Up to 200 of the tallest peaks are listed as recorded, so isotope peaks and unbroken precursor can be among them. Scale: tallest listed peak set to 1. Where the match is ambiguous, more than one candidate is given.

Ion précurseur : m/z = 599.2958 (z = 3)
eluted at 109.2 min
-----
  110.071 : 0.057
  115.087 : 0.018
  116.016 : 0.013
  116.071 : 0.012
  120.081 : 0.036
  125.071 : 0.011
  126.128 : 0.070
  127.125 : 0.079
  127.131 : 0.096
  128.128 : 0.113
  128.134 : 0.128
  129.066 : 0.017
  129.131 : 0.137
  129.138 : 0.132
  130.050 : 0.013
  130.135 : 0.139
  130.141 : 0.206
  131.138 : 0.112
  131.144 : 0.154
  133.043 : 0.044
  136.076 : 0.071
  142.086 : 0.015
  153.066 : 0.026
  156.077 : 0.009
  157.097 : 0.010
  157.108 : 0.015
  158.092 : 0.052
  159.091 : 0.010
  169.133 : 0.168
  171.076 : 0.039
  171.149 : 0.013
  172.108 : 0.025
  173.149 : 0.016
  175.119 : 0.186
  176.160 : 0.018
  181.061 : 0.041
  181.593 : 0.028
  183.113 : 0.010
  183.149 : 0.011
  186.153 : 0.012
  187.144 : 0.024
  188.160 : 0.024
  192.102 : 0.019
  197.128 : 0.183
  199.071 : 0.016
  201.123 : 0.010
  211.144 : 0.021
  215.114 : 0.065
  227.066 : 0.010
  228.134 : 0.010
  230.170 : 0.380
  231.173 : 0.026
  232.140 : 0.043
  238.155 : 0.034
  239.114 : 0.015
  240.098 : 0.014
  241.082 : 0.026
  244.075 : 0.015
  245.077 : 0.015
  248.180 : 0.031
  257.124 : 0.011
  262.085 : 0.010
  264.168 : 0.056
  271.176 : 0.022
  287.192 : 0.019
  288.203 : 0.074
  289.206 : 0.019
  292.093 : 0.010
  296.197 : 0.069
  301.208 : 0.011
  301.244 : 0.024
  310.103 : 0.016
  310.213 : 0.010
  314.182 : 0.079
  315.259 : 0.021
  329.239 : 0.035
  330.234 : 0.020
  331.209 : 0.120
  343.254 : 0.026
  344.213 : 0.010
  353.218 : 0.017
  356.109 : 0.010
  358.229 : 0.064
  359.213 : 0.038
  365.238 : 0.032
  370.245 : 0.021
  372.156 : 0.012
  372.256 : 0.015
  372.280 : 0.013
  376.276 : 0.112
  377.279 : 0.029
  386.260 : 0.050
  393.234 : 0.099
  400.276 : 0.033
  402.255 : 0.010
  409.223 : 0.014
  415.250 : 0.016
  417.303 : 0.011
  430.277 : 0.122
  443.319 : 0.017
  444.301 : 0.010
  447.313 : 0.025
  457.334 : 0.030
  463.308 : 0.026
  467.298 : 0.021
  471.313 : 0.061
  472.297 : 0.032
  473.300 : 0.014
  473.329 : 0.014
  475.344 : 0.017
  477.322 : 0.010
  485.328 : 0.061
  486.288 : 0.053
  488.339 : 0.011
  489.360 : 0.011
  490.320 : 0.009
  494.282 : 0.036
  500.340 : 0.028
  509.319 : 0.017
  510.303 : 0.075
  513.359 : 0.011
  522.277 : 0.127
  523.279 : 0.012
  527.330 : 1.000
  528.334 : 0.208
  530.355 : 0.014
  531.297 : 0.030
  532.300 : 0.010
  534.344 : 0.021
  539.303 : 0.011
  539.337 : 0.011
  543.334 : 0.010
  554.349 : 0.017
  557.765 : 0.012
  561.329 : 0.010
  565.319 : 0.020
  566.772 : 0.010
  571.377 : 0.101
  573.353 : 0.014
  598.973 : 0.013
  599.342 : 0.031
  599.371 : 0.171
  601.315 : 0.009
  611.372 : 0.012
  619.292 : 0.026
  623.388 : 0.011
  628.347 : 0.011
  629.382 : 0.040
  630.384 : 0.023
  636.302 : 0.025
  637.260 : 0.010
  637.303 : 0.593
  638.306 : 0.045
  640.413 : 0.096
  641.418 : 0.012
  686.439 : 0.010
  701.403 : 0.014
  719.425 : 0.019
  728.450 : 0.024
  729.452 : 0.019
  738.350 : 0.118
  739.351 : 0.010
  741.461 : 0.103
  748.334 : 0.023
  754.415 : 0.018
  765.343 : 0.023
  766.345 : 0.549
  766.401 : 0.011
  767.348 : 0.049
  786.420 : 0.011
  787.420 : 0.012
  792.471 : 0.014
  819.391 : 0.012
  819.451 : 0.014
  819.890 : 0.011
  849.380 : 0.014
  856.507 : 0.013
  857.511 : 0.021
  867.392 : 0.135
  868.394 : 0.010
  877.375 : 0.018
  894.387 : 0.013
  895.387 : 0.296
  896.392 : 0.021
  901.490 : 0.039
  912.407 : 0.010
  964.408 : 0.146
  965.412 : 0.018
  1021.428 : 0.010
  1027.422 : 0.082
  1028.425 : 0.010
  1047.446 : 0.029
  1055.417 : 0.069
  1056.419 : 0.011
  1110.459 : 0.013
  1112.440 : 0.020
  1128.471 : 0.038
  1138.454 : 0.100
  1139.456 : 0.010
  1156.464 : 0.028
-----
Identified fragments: y1 +R at 175.12 | y2 +G at 232.14 | y3 +V at 331.21 | y4 +V at 430.28 | y5 +P at 527.33 | y5^2 at 264.17 | y6 +L at 640.41 | y7 +T at 741.46 | y8 +C(cam) at 901.49 | b1 +(tmt)-Y at 393.23 | b2 +E at 522.28 | b3 +D at 637.30 | b4 +E at 766.35 | b5 +E at 895.39 | b6 +C(cam) at 1055.42 | b7 +T at 1156.46 | y1-18 at 157.11 | y1-17 at 158.09 | y2-17 at 215.11 | y3-17 at 314.18 | y5-17 at 510.30 | y6-17 at 623.39 | b3-18 at 619.29 | b4-18 at 748.33 | b5-18 at 877.38 | b7-18 at 1138.45 | a1 at 365.24 | a2 at 494.28 | a4 at 738.35 | a5 at 867.39 | a6 at 1027.42 | a7 at 1128.47 | internal-VG at 157.10 | internal-PV-28 at 169.13 | internal-LP-28 at 183.15 | internal-PV at 197.13 | internal-LP at 211.14 | internal-ED-18 at 227.07 | internal-C(cam)T-18 at 244.08 | internal-ED at 245.08 | internal-C(cam)T at 262.09 | internal-PVV at 296.20 | internal-LPV at 310.21 | internal-PVVG at 353.22 | C(cam) immonium at 133.04 | Y immonium at 136.08 | cleaved tag at 230.17 | tag reporter at 126.13 | tag reporter at 127.13 | tag reporter at 127.13 | tag reporter at 128.13 | tag reporter at 128.13 | tag reporter at 129.13 | tag reporter at 129.14 | tag reporter at 130.14 | tag reporter at 130.14 | tag reporter at 131.14 | tag reporter at 131.14 | cleaved tag 13C at 231.17 | b2 13C at 523.28 | y5 13C at 528.33 | b3 13C at 638.31 | y6 13C at 641.42 | a4 13C at 739.35 | b4 13C at 767.35 | a5 13C at 868.39 | b5 13C at 896.39 | a6 13C at 1028.43 | b6 13C at 1056.42 | b7-18 13C at 1139.46
Match: (tmt)-YEDEEC(cam)TLPVVGR (firm, 99%)
Precursor mass error: -0.3 ppm; Share of listed intensity explained: 70%; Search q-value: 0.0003; Neutral mass: 1794.866 Da

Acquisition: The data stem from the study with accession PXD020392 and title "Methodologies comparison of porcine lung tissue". Taxon: Sus scrofa domesticus. Sample details: material: lung tissue; tmt mix: control and hydrogen sulfide inhalation lung samples; fraction: fraction 4. Peptides were produced with trypsin as the protease. Instrument: Orbitrap Fusion Lumos; fragmentation: HCD.